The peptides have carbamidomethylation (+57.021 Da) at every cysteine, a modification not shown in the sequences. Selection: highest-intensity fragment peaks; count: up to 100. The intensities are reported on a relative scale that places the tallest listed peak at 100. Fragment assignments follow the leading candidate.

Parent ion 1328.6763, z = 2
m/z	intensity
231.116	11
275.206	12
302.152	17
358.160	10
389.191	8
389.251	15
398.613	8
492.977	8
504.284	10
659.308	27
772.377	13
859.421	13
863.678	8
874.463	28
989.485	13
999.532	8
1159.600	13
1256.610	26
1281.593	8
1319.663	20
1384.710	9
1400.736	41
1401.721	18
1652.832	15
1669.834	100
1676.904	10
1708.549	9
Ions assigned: 275.206 [y2 +KK], 389.251 [y3 +N], 504.284 [y4 +D], 874.463 [y7 +ELQ], 989.485 [y8 +D], 1159.600 [y10 +AV], 1400.736 [y13 +GAI], 1669.834 [y16 +PGD], 999.532 [y19^2+ +LSK], 231.116 [b2 +VM], 302.152 [b3 +A], 659.308 [b6 +LED], 772.377 [b7 +L], 859.421 [b8 +S], 1256.610 [b12], 1652.832 [y16-17], 1319.663 [precursor-18^2+], 358.160 [LED internal]
Interpretation: VMALEDLSKPGDGAIAVDELQDNKK
Posterior probability: 0.99
Mods: none
Theoretical neutral mass: 2655.3425 Da
Share of listed intensity explained: 82%
Cleavages seen: 13 of 24
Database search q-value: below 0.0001
From protein: Sodium/potassium/calcium exchanger 1 (SLC24A1, O60721)
Position in protein: 622-646

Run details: Origin (species): Homo sapiens. Sample conditions: material: retinal pigment epithelium, organelle-enriched fraction; clinical group: early AMD (Minnesota Grading System stage 2). Enzyme used for proteolysis: trypsin. Measured on Orbitrap Fusion Lumos.